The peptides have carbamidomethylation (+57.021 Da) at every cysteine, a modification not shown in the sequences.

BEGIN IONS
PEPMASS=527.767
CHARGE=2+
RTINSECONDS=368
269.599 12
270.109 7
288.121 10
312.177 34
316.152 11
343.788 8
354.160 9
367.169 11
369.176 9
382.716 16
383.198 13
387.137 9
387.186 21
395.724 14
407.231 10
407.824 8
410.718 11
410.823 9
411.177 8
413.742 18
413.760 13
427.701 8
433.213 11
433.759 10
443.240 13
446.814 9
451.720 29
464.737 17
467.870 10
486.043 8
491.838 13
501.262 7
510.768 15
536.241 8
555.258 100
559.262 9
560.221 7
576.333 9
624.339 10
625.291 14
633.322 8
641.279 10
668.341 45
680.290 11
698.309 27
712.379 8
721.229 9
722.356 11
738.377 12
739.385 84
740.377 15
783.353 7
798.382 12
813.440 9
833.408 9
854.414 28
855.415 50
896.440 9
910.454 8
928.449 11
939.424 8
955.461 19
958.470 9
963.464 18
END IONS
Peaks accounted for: 270.109: int(TDA-18), 288.121: int(TDA), 312.177: y2, 316.152: b3, 369.176: b4-18, 387.186: b4, 555.258: y5, 668.341: y6, 722.356: y7-17, 739.385: y7, 854.414: y8, 955.461: y9
Possible identities:
#1 VTDAIGADHR (0.99)
Modified residues: none | Bonds covered: 6 of 9 | Observed mass: 1053.519 Da | Stretches of unproven order: G6-D8, H9-R10

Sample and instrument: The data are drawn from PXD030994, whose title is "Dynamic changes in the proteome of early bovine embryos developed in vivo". The sample was obtained from Bos taurus. Proteolytic enzyme: trypsin. The measurements were made on timsTOF Pro.